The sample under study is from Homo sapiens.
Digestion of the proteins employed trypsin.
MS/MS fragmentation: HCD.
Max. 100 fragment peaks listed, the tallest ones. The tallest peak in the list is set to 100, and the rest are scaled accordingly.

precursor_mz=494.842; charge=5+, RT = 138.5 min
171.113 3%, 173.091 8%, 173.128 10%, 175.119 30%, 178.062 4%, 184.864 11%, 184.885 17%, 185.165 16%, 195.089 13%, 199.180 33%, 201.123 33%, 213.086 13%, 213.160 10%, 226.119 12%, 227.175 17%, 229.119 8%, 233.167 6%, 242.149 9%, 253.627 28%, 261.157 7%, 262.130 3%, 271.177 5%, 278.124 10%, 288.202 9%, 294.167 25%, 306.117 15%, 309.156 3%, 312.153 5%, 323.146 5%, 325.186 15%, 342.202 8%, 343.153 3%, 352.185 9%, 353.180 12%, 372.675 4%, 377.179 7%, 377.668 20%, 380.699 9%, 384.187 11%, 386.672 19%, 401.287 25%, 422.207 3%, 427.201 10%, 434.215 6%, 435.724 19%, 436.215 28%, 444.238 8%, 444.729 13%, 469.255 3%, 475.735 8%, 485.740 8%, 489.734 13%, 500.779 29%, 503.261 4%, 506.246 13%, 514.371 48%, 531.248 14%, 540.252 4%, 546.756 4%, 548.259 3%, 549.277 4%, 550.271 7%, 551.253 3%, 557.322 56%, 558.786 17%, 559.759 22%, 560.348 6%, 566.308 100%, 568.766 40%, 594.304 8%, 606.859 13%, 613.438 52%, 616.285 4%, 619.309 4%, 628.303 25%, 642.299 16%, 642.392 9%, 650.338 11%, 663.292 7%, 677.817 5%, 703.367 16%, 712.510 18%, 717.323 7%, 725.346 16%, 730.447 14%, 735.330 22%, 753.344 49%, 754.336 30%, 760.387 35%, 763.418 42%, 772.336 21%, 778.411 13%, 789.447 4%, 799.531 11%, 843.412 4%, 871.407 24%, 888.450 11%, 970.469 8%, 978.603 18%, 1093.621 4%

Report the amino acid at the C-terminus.
Arginine (R).

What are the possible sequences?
{"ERLGC(cam)HPQTGFADIQGHPFFR": "confident"}

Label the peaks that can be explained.
y1 = 175.119 | y3 = 469.255 | y4 = 566.308 | y5 = 703.367 | y5++ = 352.185 | y6 = 760.387 | y6++ = 380.699 | y7 = 888.450 | y7++ = 444.729 | y9++ = 558.786 | y10++ = 594.304 | b5 = 616.285 | b6 = 753.344 | b6++ = 377.179 | b8++ = 489.734 | b9++ = 540.252 | b10++ = 568.766 | b11++ = 642.299 | b12++ = 677.817 | b13++ = 735.330 | y4-NH3 = 549.277 | y7-NH3 = 871.407 | y7-NH3++ = 436.215 | y9-NH3++ = 550.271 | b9-H2O++ = 531.248 | b10-H2O++ = 559.759 | a6 = 725.346 | int. QGH = 323.146 | int. PQTG = 384.187

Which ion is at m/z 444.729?
m/z 444.729 corresponds to y7++, i.e. the last 7 residues (QGHPFFR), charge 2+.

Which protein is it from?
Protein kinase C iota type (PRKCI, P41743), residues 503 to 523.